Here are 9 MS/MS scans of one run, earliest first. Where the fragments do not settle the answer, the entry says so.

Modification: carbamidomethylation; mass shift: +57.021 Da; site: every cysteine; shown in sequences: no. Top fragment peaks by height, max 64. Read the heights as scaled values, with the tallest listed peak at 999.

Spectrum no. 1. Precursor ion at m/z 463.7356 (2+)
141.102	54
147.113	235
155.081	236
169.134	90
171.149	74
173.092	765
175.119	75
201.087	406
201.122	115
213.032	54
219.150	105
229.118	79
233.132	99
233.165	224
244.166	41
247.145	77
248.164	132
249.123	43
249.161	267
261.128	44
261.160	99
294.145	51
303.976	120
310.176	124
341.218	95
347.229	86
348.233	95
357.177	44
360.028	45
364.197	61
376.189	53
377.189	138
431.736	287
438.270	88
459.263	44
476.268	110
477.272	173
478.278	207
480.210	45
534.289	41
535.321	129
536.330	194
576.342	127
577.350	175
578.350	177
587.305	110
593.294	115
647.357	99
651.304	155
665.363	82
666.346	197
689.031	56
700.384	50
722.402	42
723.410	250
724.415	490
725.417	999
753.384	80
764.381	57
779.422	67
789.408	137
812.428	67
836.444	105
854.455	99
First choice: M(ox)LDQLYK
Certainty: high
Error: -1.4 ppm
Taxon: Bos taurus
Peaks accounted for:
141.102	54	none
147.113	235	y1
155.081	236	none
169.134	90	none
171.149	74	none
173.092	765	none
175.119	75	none
201.087	406	none
201.122	115	none
213.032	54	none
219.150	105	none
229.118	79	none
233.132	99	a2
233.165	224	none
244.166	41	none
247.145	77	none
248.164	132	none
249.123	43	none
249.161	267	none
261.128	44	b2
261.160	99	none
294.145	51	none
303.976	120	none
310.176	124	y2
341.218	95	none
347.229	86	none
348.233	95	none
357.177	44	none
360.028	45	none
364.197	61	none
376.189	53	none
377.189	138	none
431.736	287	precursor-64(2+)
438.270	88	none
459.263	44	none
476.268	110	none
477.272	173	none
478.278	207	none
480.210	45	none
534.289	41	y4-17
535.321	129	none
536.330	194	none
576.342	127	none
577.350	175	none
578.350	177	none
587.305	110	none
593.294	115	none
647.357	99	none
651.304	155	none
665.363	82	none
666.346	197	y5
689.031	56	none
700.384	50	none
722.402	42	none
723.410	250	none
724.415	490	none
725.417	999	none
753.384	80	none
764.381	57	none
779.422	67	y6
789.408	137	none
812.428	67	none
836.444	105	none
854.455	99	none

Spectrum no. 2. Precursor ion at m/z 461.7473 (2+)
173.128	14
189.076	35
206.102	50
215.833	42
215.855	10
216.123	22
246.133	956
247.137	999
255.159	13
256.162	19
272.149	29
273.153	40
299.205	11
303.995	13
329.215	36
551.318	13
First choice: EELLQYK
Certainty: low
Peaks accounted for:
173.128	14	none
189.076	35	none
206.102	50	none
215.833	42	none
215.855	10	none
216.123	22	none
246.133	956	none
247.137	999	none
255.159	13	none
256.162	19	none
272.149	29	none
273.153	40	none
299.205	11	none
303.995	13	none
329.215	36	none
551.318	13	y4

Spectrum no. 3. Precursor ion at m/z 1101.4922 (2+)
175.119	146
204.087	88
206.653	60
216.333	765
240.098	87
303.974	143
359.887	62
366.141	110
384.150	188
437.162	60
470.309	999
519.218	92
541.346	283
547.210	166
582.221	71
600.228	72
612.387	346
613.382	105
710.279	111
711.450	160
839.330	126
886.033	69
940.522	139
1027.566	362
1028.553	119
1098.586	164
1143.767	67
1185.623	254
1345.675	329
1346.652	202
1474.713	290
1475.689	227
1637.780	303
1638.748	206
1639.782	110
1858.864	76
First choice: EQSGYYECSASNDVAAPVVR
Certainty: very high
Error: +0.2 ppm
Peaks accounted for:
175.119	146	y1
204.087	88	none
206.653	60	none
216.333	765	none
240.098	87	b2-18
303.974	143	none
359.887	62	none
366.141	110	none
384.150	188	b4-18
437.162	60	none
470.309	999	y4
519.218	92	none
541.346	283	y5
547.210	166	b5-18
582.221	71	none
600.228	72	none
612.387	346	y6
613.382	105	none
710.279	111	b6-18
711.450	160	y7
839.330	126	b7-18
886.033	69	none
940.522	139	y9
1027.566	362	y10
1028.553	119	none
1098.586	164	y11
1143.767	67	none
1185.623	254	y12
1345.675	329	y13
1346.652	202	none
1474.713	290	y14
1475.689	227	none
1637.780	303	y15
1638.748	206	none
1639.782	110	none
1858.864	76	none

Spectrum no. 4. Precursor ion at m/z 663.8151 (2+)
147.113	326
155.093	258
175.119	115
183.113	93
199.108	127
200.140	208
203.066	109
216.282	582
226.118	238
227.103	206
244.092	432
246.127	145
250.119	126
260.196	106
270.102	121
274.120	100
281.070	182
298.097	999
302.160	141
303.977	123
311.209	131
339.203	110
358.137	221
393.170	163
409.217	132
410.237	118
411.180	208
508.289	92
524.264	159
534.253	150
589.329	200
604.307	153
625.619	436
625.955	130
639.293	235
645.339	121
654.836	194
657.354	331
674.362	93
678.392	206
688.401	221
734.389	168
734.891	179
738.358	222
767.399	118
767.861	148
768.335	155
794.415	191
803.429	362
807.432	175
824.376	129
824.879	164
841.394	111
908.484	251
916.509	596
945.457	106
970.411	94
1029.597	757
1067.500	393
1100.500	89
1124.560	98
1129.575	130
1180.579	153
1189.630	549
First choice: SDSETEGLVFSR
Certainty: high
Error: +4.3 ppm
Taxon: Bos taurus
Peaks accounted for:
147.113	326	none
155.093	258	none
175.119	115	y1
183.113	93	none
199.108	127	none
200.140	208	none
203.066	109	b2
216.282	582	none
226.118	238	none
227.103	206	none
244.092	432	none
246.127	145	none
250.119	126	none
260.196	106	none
270.102	121	none
274.120	100	none
281.070	182	none
298.097	999	none
302.160	141	none
303.977	123	none
311.209	131	none
339.203	110	none
358.137	221	none
393.170	163	none
409.217	132	y3
410.237	118	none
411.180	208	none
508.289	92	y4
524.264	159	none
534.253	150	none
589.329	200	none
604.307	153	none
625.619	436	none
625.955	130	none
639.293	235	none
645.339	121	none
654.836	194	none
657.354	331	none
674.362	93	none
678.392	206	y6
688.401	221	none
734.389	168	none
734.891	179	none
738.358	222	none
767.399	118	none
767.861	148	none
768.335	155	none
794.415	191	none
803.429	362	none
807.432	175	y7
824.376	129	none
824.879	164	none
841.394	111	none
908.484	251	y8
916.509	596	none
945.457	106	none
970.411	94	none
1029.597	757	none
1067.500	393	none
1100.500	89	none
1124.560	98	y10
1129.575	130	none
1180.579	153	none
1189.630	549	none
Likely interfering peptide: HCILDVSGNAIK, charge 2, m/z 663.85; its peaks: y1 at 147.113, y2 at 260.196, b2 at 298.097, b3 at 411.180, b4 at 524.264, y6 at 589.329, b5 at 639.293, y7 at 688.401, b6 at 738.358, y8 at 803.429, y9 at 916.509, y10 at 1029.597, b10 at 1067.500, b11 at 1180.579, y11 at 1189.630

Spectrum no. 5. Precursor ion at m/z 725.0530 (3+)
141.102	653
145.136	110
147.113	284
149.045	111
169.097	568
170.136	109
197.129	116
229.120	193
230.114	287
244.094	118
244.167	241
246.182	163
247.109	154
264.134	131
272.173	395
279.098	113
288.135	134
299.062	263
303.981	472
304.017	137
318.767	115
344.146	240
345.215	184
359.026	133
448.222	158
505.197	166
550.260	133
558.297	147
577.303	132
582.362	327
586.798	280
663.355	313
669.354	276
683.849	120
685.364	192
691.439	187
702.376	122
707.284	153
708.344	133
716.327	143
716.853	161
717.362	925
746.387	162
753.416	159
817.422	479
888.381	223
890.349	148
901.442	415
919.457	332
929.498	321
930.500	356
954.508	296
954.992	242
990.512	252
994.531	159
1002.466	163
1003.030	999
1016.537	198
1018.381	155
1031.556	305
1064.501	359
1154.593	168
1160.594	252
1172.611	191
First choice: APPPVAYNPIHSPSYPPAAVK
Certainty: high
Error: +0.2 ppm
Taxon: Bos taurus
Peaks accounted for:
141.102	653	a2
145.136	110	none
147.113	284	y1
149.045	111	none
169.097	568	b2
170.136	109	none
197.129	116	none
229.120	193	none
230.114	287	none
244.094	118	none
244.167	241	none
246.182	163	y2
247.109	154	none
264.134	131	none
272.173	395	none
279.098	113	none
288.135	134	none
299.062	263	none
303.981	472	none
304.017	137	none
318.767	115	none
344.146	240	none
345.215	184	none
359.026	133	none
448.222	158	internal VAYN
505.197	166	none
550.260	133	none
558.297	147	none
577.303	132	y11(2+)
582.362	327	y6
586.798	280	none
663.355	313	none
669.354	276	none
683.849	120	none
685.364	192	none
691.439	187	none
702.376	122	none
707.284	153	none
708.344	133	none
716.327	143	none
716.853	161	none
717.362	925	none
746.387	162	none
753.416	159	none
817.422	479	none
888.381	223	none
890.349	148	none
901.442	415	none
919.457	332	none
929.498	321	y9
930.500	356	y9 isotope
954.508	296	y18(2+)
954.992	242	none
990.512	252	none
994.531	159	none
1002.466	163	none
1003.030	999	y19(2+)
1016.537	198	y10
1018.381	155	none
1031.556	305	none
1064.501	359	none
1154.593	168	none
1160.594	252	none
1172.611	191	none

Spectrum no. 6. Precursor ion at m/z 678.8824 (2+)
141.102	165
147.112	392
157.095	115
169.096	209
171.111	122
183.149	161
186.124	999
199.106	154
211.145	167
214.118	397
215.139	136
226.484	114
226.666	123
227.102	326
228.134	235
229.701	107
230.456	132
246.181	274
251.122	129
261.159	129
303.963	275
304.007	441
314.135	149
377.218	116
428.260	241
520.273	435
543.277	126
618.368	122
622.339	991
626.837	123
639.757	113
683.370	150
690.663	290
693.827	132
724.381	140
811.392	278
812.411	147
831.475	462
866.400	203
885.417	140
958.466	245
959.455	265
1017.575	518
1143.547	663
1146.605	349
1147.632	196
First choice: LPESVNVMQIVK
Certainty: very high
Error: +1.5 ppm
Taxon: Bos taurus
Peaks accounted for:
141.102	165	none
147.112	392	y1
157.095	115	none
169.096	209	none
171.111	122	none
183.149	161	a2
186.124	999	none
199.106	154	none
211.145	167	b2
214.118	397	none
215.139	136	none
226.484	114	none
226.666	123	none
227.102	326	none
228.134	235	none
229.701	107	none
230.456	132	none
246.181	274	y2
251.122	129	none
261.159	129	none
303.963	275	none
304.007	441	none
314.135	149	internal PES
377.218	116	none
428.260	241	none
520.273	435	none
543.277	126	none
618.368	122	y5
622.339	991	y11(2+)
626.837	123	none
639.757	113	none
683.370	150	none
690.663	290	none
693.827	132	none
724.381	140	none
811.392	278	none
812.411	147	none
831.475	462	y7
866.400	203	none
885.417	140	none
958.466	245	none
959.455	265	none
1017.575	518	y9
1143.547	663	none
1146.605	349	none
1147.632	196	none

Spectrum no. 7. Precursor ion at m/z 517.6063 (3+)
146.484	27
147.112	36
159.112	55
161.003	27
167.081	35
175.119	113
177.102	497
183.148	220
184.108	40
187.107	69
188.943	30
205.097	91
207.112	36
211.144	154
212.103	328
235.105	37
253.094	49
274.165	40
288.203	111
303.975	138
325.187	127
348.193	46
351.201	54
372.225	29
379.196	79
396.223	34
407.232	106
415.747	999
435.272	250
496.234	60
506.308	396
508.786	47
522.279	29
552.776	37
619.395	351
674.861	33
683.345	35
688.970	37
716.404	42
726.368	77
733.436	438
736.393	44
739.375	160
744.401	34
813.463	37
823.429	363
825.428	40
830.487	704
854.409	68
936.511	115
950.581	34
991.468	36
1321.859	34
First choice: VSFLLHDPSNFFK
Certainty: high
Error: +2.7 ppm
Taxon: Bos taurus
Peaks accounted for:
146.484	27	none
147.112	36	y1
159.112	55	a2
161.003	27	none
167.081	35	none
175.119	113	none
177.102	497	none
183.148	220	none
184.108	40	none
187.107	69	b2
188.943	30	none
205.097	91	none
207.112	36	none
211.144	154	none
212.103	328	none
235.105	37	none
253.094	49	none
274.165	40	none
288.203	111	none
303.975	138	none
325.187	127	none
348.193	46	none
351.201	54	none
372.225	29	none
379.196	79	none
396.223	34	none
407.232	106	none
415.747	999	none
435.272	250	none
496.234	60	y8(2+)
506.308	396	none
508.786	47	none
522.279	29	none
552.776	37	y9(2+)
619.395	351	none
674.861	33	none
683.345	35	none
688.970	37	none
716.404	42	none
726.368	77	y12(2+)
733.436	438	none
736.393	44	none
739.375	160	y6
744.401	34	none
813.463	37	none
823.429	363	none
825.428	40	none
830.487	704	none
854.409	68	y7
936.511	115	none
950.581	34	none
991.468	36	y8
1321.859	34	none
Likely interfering peptide: GFPNLAFIR, charge 2, m/z 517.79; its peaks: y1 at 175.119, b2 at 205.097, y2 at 288.203, y3 at 435.272, y4 at 506.308, y5 at 619.395, y6 at 733.436, y7 at 830.487

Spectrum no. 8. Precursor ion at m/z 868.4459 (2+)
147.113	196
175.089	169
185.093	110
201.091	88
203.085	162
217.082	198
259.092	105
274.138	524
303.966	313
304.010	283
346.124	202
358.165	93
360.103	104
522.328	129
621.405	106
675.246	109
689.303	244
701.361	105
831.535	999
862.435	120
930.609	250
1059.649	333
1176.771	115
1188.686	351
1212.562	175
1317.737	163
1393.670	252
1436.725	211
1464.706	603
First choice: MASEEEEVPLVVYLK
Certainty: very high
Error: +1.3 ppm
Taxon: Bos taurus
Peaks accounted for:
147.113	196	y1
175.089	169	a2
185.093	110	none
201.091	88	none
203.085	162	b2
217.082	198	internal SE
259.092	105	internal EE
274.138	524	none
303.966	313	none
304.010	283	none
346.124	202	internal SEE
358.165	93	none
360.103	104	none
522.328	129	y4
621.405	106	y5
675.246	109	none
689.303	244	none
701.361	105	none
831.535	999	y7
862.435	120	none
930.609	250	y8
1059.649	333	y9
1176.771	115	none
1188.686	351	y10
1212.562	175	none
1317.737	163	y11
1393.670	252	none
1436.725	211	none
1464.706	603	none

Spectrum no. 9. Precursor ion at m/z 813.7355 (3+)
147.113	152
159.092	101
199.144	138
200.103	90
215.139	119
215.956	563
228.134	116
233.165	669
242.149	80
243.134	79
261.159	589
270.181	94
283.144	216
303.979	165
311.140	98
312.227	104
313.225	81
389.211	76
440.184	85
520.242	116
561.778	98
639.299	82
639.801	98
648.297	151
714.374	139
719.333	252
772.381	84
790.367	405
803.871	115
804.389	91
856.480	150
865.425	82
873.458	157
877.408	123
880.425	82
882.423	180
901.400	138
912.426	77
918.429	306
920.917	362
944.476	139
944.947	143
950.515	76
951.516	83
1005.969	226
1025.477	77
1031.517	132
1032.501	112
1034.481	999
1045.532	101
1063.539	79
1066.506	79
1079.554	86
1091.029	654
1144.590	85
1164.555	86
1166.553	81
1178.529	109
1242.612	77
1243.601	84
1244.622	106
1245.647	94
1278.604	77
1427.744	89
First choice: LEGLSESTDYTVLLQAAQDTER
Certainty: high
Error: +1.4 ppm
Taxon: Bos taurus
Peaks accounted for:
147.113	152	none
159.092	101	none
199.144	138	none
200.103	90	none
215.139	119	a2
215.956	563	none
228.134	116	none
233.165	669	none
242.149	80	none
243.134	79	b2
261.159	589	none
270.181	94	none
283.144	216	none
303.979	165	none
311.140	98	none
312.227	104	none
313.225	81	none
389.211	76	none
440.184	85	none
520.242	116	y4
561.778	98	none
639.299	82	none
639.801	98	none
648.297	151	y5
714.374	139	none
719.333	252	y6
772.381	84	none
790.367	405	y7
803.871	115	none
804.389	91	none
856.480	150	none
865.425	82	none
873.458	157	none
877.408	123	none
880.425	82	none
882.423	180	none
901.400	138	y8-17
912.426	77	none
918.429	306	y8
920.917	362	none
944.476	139	none
944.947	143	none
950.515	76	none
951.516	83	none
1005.969	226	none
1025.477	77	none
1031.517	132	y9
1032.501	112	none
1034.481	999	none
1045.532	101	none
1063.539	79	none
1066.506	79	none
1079.554	86	none
1091.029	654	none
1144.590	85	y10
1164.555	86	none
1166.553	81	none
1178.529	109	b11-18
1242.612	77	none
1243.601	84	none
1244.622	106	none
1245.647	94	none
1278.604	77	none
1427.744	89	none

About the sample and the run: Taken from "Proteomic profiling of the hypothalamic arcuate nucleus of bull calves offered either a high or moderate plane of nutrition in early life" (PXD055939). organism=Bos taurus. Experimental condition: material: hypothalamic arcuate nucleus. The proteins were cleaved with trypsin. Fragmentation: HCD; instrument: Q Exactive HF.